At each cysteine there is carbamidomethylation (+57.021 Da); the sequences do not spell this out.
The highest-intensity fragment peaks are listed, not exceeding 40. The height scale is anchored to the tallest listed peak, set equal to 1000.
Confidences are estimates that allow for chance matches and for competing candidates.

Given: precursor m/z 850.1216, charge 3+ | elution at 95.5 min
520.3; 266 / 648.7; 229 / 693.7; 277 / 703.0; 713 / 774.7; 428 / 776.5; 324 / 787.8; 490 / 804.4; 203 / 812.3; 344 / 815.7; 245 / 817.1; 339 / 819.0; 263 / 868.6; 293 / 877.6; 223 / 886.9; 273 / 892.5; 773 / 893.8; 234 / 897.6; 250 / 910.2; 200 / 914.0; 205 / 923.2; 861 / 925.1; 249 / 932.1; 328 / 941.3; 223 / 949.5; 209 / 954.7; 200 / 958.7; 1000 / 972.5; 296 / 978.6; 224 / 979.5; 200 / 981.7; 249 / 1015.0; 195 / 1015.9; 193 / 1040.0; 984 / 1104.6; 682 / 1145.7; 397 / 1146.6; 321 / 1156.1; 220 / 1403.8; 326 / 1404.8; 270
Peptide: DLLEYAAAKGIPVTQTTKKPWSM
Certainty: very likely
Modifications: none
Chemical formula: C116H186N28O34S
Matched intensity: 32%
Bonds covered: 7 of 22
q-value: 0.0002
Observed mass: 2547.343 Da
Interpreted peaks:
y4	520.3
y19³⁺ or y12-H2O²⁺	693.7
y6	776.5
y14²⁺	787.8
y7	877.6
b17²⁺ or y16²⁺	886.9
y8	978.6
b19²⁺	1015.0
y19²⁺	1040.0
b11	1145.7
b11 M+1	1146.6
y12	1403.8
y12 M+1	1404.8

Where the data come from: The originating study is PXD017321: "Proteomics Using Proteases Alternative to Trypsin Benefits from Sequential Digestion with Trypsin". Species of origin: Schizosaccharomyces pombe OY26. Conditions of this sample: strain: oy26; material: whole cell lysate; extract: in-gel digest with AspN. enzyme=Asp-N. Spectra were recorded on LTQ Orbitrap Elite using CID fragmentation. Low-resolution MS/MS; allow 0.5 m/z on fragment masses.